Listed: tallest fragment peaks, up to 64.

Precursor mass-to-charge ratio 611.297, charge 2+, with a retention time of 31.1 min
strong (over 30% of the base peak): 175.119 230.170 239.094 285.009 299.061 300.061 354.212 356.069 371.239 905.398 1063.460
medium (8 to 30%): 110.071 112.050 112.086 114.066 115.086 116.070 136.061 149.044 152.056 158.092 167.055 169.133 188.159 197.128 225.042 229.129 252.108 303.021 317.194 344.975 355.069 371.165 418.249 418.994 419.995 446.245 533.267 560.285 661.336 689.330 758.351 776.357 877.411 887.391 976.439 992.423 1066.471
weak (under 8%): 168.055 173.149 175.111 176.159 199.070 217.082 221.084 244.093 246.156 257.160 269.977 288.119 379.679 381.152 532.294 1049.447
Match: (tmt)-SENESEAAR
Match confidence: confident, 99%
Alternatives: n/a
Modified residues: a TMT 6/10/11-plex tag on the N-terminus | Elemental formula: C45[13C]4H81N14[15N]O21 | Theoretical neutral mass: 1220.5836 Da | Matched intensity: 39% | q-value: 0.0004 | Species: Homo sapiens | Measured neutral mass: 1220.579 Da | Residues whose order the peaks leave open: S1-E2
Explained peaks: [(112.086, "imm R-NH3"), (158.092, "y1-NH3+"), (175.119, "y1+"), (229.129, "y2-NH3+"), (230.170, "intact tag"), (246.156, "y2+"), (288.119, "internal-SEA"), (317.194, "y3+"), (379.679, "y7-H2O++"), (418.249, "a2+"), (446.245, "b2+"), (532.294, "a3+"), (533.267, "y5+"), (560.285, "b3+"), (661.336, "a4+"), (689.330, "b4+"), (758.351, "b5-H2O+"), (776.357, "b5+"), (877.411, "a6+"), (887.391, "b6-H2O+"), (905.398, "b6+"), (976.439, "b7+")]

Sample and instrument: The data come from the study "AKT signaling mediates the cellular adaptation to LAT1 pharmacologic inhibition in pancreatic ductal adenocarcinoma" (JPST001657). Derived from Homo sapiens. Sample conditions: strain: MIA PaCa-2; material: cells. Protease: trypsin. Acquired on Q Exactive.